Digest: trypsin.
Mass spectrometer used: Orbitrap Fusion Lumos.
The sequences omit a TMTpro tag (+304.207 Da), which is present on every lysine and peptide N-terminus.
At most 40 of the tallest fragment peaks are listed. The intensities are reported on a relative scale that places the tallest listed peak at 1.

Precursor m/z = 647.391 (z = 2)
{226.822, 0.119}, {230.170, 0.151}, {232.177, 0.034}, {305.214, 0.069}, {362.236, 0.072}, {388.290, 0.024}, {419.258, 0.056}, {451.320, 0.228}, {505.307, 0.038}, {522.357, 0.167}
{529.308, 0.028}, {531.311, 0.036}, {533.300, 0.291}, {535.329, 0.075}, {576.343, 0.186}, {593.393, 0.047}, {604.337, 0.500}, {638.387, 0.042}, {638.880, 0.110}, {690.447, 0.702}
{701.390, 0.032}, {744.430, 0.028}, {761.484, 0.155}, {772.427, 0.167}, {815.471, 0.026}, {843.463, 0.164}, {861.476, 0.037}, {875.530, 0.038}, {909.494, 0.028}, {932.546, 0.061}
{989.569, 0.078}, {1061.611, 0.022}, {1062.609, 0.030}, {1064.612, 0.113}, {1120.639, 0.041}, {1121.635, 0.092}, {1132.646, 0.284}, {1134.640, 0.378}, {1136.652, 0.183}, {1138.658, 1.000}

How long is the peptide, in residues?
Residues: 8.

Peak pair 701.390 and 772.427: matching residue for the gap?
The spacing of 71.037 matches alanine (A), whose residue mass is 71.037.

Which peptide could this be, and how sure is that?
GGNAPAAK
Posterior probability: 99%
Alternatives: n/a

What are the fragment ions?
  305.214 whole tag
  362.236 b1
  419.258 b2
  451.320 y1
  505.307 a3
  522.357 y2
  533.300 b3
  576.343 a4
  593.393 y3
  604.337 b4
  638.387 p-H2O++
  638.880 p-NH3++
  690.447 y4
  701.390 b5
  744.430 a6
  761.484 y5
  772.427 b6
  815.471 a7
  843.463 b7
  875.530 y6
  932.546 y7

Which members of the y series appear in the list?
y1, y2, y3, y4, y5, y6 and y7.

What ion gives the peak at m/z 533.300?
The m/z 533.300 peak is b3, meaning the first 3 residues (GGN), charge 1+.